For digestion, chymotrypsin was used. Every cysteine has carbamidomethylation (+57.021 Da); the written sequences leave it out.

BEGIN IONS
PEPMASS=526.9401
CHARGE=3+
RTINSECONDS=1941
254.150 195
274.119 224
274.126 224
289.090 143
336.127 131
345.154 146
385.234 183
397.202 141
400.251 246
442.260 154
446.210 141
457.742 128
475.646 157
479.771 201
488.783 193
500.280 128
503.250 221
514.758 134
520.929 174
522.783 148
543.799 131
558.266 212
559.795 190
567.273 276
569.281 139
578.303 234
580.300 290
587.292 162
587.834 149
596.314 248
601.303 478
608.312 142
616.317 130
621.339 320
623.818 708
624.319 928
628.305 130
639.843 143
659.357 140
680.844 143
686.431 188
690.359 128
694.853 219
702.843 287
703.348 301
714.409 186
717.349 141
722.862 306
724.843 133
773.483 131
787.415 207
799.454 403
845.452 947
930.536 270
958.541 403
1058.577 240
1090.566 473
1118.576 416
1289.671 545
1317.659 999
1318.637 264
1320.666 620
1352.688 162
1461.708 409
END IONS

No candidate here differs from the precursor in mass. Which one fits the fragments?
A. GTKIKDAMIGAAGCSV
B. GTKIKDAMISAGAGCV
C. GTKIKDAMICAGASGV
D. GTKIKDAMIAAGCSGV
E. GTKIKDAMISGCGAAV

GTKIKDAMICAGASGV, listed as C. The b and y ion matches total 7 for A, 6 for B, 11 for C, 8 for D and 6 for E.

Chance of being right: 99%
Marked peaks: 400.251: b4, 714.409: b7, 845.452: b8, 958.541: b9, 479.771: b9(2+), 1118.576: b10, 559.795: b10(2+), 623.818: b12(2+), 1317.659: b13, 702.843: b14(2+), 1461.708: b15, 722.862: b15-NH3(2+), 930.536: a9, 1090.566: a10, 1289.671: a13, 520.929: parent-H2O(3+), 624.319: b12(2+) iso1, 703.348: b14(2+) iso1